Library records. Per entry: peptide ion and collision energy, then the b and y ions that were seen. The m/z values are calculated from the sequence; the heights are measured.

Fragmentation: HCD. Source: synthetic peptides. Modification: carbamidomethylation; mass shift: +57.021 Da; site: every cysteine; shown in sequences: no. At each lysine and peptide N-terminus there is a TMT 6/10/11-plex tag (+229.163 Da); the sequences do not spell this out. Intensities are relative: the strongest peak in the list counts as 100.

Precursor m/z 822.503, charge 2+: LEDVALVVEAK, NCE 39
* (587.324, 100) = b3
* (447.313, 54) = y2
* (757.429, 50) = b5
* (870.513, 42) = b6
* (376.276, 40) = y1
* (675.424, 35) = y4
* (343.254, 32) = b1
* (686.392, 31) = b4
* (576.355, 30) = y3
* (969.582, 28) = b7
* (472.297, 24) = b2
* (774.492, 22) = y5
* (958.613, 16) = y7
* (887.576, 13) = y6
* (1057.682, 13) = y8
* (1068.650, 12) = b8
* (1197.693, 8) = b9
* (1172.709, 6) = y9
* (1301.751, 6) = y10
* (1268.730, 3) = b10

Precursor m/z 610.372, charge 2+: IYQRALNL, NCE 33
* (343.254, 100) = b1
* (877.489, 94) = y7
* (395.742, 51) = b4^2
* (506.318, 34) = b2
* (246.145, 33) = y2
* (634.376, 28) = b3
* (487.803, 27) = b6^2
* (714.426, 19) = y6
* (132.102, 17) = y1
* (431.261, 16) = b5^2

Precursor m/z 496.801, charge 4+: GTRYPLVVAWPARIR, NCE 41
* (508.808, 100) = b7^2
* (558.342, 83) = b8^2
* (272.674, 61) = b3^2
* (459.274, 61) = b6^2
* (612.394, 61) = y5
* (593.861, 60) = b9^2
* (175.119, 53) = y1
* (306.701, 42) = y5^2
* (544.340, 42) = b3
* (534.327, 37) = y9^2
* (639.396, 30) = y11^2
* (484.793, 27) = y8^2
* (590.869, 18) = y10^2
* (435.259, 17) = y7^2
* (354.206, 16) = b4^2
* (388.239, 15) = b2
* (399.740, 15) = y6^2
* (798.473, 13) = y6
* (869.510, 13) = y7
* (288.203, 11) = y2
* (1016.609, 10) = b7
* (515.341, 9) = y4
* (566.670, 9) = y14^3
* (287.192, 8) = b1
* (720.927, 8) = y12^2
* (402.732, 6) = b5^2
* (566.333, 6) = b13^3
* (917.541, 6) = b6
* (968.579, 6) = y8
* (604.028, 5) = b14^3
* (444.304, 4) = y3
* (686.901, 4) = b10^2
* (1186.715, 4) = b9
* (1067.647, 3) = y9
* (258.174, 2) = y4^2
* (1115.677, 2) = b8
* (222.656, 1) = y3^2

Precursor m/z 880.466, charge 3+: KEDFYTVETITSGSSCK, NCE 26
* (786.422, 100) = b9^2
* (955.472, 90) = y7
* (735.898, 61) = b8^2
* (842.964, 58) = b10^2
* (893.487, 58) = b11^2
* (854.424, 56) = y6
* (767.392, 50) = y5
* (671.376, 39) = b7^2
* (621.842, 22) = b6^2
* (710.370, 22) = y4
* (416.252, 20) = b3^2
* (623.338, 18) = y3
* (937.003, 17) = b12^2
* (536.306, 16) = y2
* (1068.556, 15) = y8
* (1009.030, 12) = b14^2
* (478.239, 11) = y7^2
* (571.318, 10) = b5^2
* (376.276, 9) = y1
* (965.514, 9) = b13^2
* (1169.603, 9) = y9
* (1298.646, 7) = y10
* (534.781, 6) = y8^2
* (831.498, 5) = b3
* (427.716, 4) = y6^2
* (1052.546, 4) = b15^2
* (358.739, 3) = b2^2
* (489.787, 3) = b4^2
* (1132.562, 3) = b16^2

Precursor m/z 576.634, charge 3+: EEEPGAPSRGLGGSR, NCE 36
* (556.302, 100) = y12^2
* (617.298, 58) = b3
* (771.372, 29) = b5
* (842.409, 25) = b6
* (488.255, 17) = b2
* (546.299, 17) = y6
* (777.391, 17) = b14^2
* (175.119, 15) = y1
* (685.345, 15) = y14^2
* (620.823, 12) = y13^2
* (359.213, 7) = b1
* (443.746, 6) = y9^2
* (591.801, 6) = b9^2
* (733.875, 6) = b13^2
* (376.194, 5) = y4
* (489.278, 4) = y5
* (479.265, 3) = y10^2
* (676.854, 3) = b11^2
* (705.365, 3) = b12^2
* (319.172, 1) = y3
* (507.776, 1) = y11^2
* (620.312, 1) = b10^2
* (714.351, 1) = b4

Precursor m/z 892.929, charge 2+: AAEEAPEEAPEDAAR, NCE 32
* (317.193, 100) = y3
* (701.367, 85) = b5
* (630.330, 74) = b4
* (1084.491, 59) = y10
* (729.353, 42) = y7
* (501.287, 39) = b3
* (301.207, 37) = b1
* (1056.505, 32) = b8
* (1155.528, 32) = y11
* (1127.542, 31) = b9
* (175.119, 30) = y1
* (372.244, 26) = b2
* (432.220, 21) = y4
* (658.315, 20) = y6
* (1468.664, 20) = b12
* (858.395, 18) = y8
* (927.462, 17) = b7
* (1484.650, 17) = y14
* (1284.570, 16) = y12
* (1413.613, 10) = y13
* (1353.637, 5) = b11
* (1610.738, 5) = b14
* (246.156, 4) = y2
* (798.419, 3) = b6
* (987.438, 3) = y9
* (542.749, 2) = y10^2
* (1539.701, 2) = b13
* (561.263, 1) = y5

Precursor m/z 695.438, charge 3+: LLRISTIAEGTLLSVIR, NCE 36
* (692.922, 100) = b11^2
* (858.541, 100) = y8
* (175.119, 89) = y1
* (1058.620, 85) = y10
* (613.887, 79) = b9^2
* (749.464, 79) = b12^2
* (587.388, 60) = y5
* (987.583, 59) = y9
* (849.522, 53) = b14^2
* (806.006, 43) = b13^2
* (474.303, 41) = y4
* (642.398, 36) = b10^2
* (700.472, 35) = y6
* (549.366, 34) = b8^2
* (513.847, 29) = b7^2
* (801.519, 26) = y7
* (1171.704, 21) = y11
* (306.723, 20) = b3^2
* (457.305, 19) = b6^2
* (955.598, 17) = b16^2
* (871.530, 15) = y16^2
* (1097.724, 12) = b8
* (1359.784, 11) = y13
* (343.254, 9) = b1
* (387.271, 9) = y3
* (1472.868, 9) = y14
* (288.203, 8) = y2
* (406.781, 8) = b5^2
* (456.338, 8) = b2
* (913.603, 8) = b6
* (1384.836, 8) = b11
* (899.056, 7) = b15^2
* (1283.788, 7) = b10
* (1026.687, 6) = b7
* (1226.767, 6) = b9
* (814.988, 5) = y15^2
* (1272.752, 5) = y12